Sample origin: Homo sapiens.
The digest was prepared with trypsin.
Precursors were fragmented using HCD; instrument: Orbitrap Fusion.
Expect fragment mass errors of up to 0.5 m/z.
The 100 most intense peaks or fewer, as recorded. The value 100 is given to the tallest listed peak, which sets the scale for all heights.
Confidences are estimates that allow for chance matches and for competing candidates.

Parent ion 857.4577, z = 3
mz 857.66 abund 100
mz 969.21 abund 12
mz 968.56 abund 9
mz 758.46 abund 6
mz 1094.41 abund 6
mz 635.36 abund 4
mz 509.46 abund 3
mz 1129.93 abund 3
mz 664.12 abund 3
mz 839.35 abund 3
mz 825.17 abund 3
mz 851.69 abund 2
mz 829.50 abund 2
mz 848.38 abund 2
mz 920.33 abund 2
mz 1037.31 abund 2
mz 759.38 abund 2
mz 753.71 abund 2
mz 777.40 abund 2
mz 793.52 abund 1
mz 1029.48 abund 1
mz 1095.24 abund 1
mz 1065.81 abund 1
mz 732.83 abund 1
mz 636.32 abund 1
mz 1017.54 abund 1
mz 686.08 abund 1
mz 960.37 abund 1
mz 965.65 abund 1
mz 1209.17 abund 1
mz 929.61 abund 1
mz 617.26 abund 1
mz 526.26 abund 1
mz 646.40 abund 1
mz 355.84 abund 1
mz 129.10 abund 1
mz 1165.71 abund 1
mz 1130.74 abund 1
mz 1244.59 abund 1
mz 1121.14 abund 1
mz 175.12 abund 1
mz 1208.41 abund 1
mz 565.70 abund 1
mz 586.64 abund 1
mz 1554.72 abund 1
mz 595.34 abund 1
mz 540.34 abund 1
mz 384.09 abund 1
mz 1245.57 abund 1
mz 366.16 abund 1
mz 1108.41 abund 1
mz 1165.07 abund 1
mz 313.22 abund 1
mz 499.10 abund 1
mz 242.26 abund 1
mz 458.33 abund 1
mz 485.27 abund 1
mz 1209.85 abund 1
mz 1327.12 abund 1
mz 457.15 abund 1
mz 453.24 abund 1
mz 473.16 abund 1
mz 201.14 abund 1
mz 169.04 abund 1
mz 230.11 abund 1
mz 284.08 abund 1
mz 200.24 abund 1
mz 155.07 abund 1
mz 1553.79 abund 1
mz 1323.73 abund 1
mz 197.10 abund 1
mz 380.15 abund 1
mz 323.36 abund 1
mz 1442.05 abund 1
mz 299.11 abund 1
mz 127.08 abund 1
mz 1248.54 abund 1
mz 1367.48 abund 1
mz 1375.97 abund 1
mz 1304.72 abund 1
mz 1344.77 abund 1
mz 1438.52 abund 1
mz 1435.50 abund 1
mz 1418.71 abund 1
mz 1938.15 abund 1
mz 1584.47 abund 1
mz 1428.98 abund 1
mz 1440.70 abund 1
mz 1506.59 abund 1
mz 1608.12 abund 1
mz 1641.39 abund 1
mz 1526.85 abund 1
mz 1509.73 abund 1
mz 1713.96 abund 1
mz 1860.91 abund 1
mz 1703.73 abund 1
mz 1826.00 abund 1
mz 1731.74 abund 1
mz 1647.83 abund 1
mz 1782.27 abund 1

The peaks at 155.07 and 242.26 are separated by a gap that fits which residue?
Observed 87.19, residue mass 87.03, matched to serine (S).

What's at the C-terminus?
Arginine (R)

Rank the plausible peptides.
GPSAAGGHPGPAASEPVLPPLPGPQRR, 99%

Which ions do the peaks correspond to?
ion	m/z
a2	127.08
b2	155.07
y1	175.12
y3++	230.11
b3	242.26
y6++	355.84
b5-H2O	366.16
b5	384.09
y5-H2O	595.34
b8-H2O	617.26
b8	635.36
b8 iso1	636.32
y19+++	646.40
y12++	664.12
y23+++	753.71
parent-H2O+++	851.69
y18++	920.33
a12	929.61
y19++	968.56
y9	1017.54
y20++	1037.31
y21++	1065.81
y22++	1094.41
y23++	1129.93
y24++	1165.07
b15	1244.59
b15 iso1	1245.57
b16-H2O	1323.73
b17	1440.70
b18	1553.79
b21	1860.91

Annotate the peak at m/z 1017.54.
That's y9 at m/z 1017.54, in other words the last 9 residues (PPLPGPQRR), charge 1+.

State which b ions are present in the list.
b2, b3, b5, b8, b15, b17, b18 and b21.